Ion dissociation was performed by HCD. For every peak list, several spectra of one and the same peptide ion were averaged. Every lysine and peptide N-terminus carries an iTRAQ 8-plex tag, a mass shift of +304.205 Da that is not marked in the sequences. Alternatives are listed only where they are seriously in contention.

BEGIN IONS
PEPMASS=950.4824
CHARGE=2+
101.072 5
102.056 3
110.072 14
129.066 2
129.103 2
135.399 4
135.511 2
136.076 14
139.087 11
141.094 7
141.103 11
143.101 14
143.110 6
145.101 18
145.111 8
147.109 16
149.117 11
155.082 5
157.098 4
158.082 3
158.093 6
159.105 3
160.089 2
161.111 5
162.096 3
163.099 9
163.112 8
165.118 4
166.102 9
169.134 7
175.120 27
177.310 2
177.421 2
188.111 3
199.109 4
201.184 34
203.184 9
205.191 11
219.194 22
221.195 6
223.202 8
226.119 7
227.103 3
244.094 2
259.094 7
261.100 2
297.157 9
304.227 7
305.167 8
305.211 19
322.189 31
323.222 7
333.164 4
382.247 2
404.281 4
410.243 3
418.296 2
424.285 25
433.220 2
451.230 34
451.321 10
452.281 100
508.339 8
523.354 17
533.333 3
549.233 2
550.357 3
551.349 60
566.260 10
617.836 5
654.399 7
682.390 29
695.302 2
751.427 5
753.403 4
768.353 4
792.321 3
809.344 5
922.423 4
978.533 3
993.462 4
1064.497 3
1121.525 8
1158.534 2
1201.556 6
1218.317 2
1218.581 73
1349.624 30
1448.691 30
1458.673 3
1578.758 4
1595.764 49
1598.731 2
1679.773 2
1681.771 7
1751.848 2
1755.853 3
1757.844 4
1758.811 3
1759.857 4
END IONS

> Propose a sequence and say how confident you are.
FVMPGAALNEDEFR 99%

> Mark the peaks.
ion	m/z
int GA-28	101.072
immonium E	102.056
int GA	129.066
int PG	155.082
y1-17	158.093
y1	175.120
int PGA	226.119
int NE	244.094
int PGAA	297.157
y2-17	305.167
whole tag	305.211
y2	322.189
int PGAAL	410.243
a1	424.285
y3-18	433.220
y3	451.230
b1	452.281
a2	523.354
b2-18	533.333
y4-17	549.233
b2	551.349
y4	566.260
a3	654.399
b3	682.390
y5	695.302
y6-17	792.321
y6	809.344
y7	922.423
b7	978.533
y8	993.462
y9	1064.497
y10	1121.525
y11-17	1201.556
y11	1218.581
y12	1349.624
y13	1448.691
b12	1578.758

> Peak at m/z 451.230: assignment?
The signal at m/z 451.230 is annotated y3: the last 3 residues (EFR), charge 1+.

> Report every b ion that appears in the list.
b1, b2, b3, b7 and b12.

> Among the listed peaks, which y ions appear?
y1, y2, y3, y4, y5, y6, y7, y8, y9, y10, y11, y12 and y13.

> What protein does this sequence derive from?
ATP-dependent 6-phosphofructokinase isozyme 2 (pfkB, P06999), residues 106 to 119.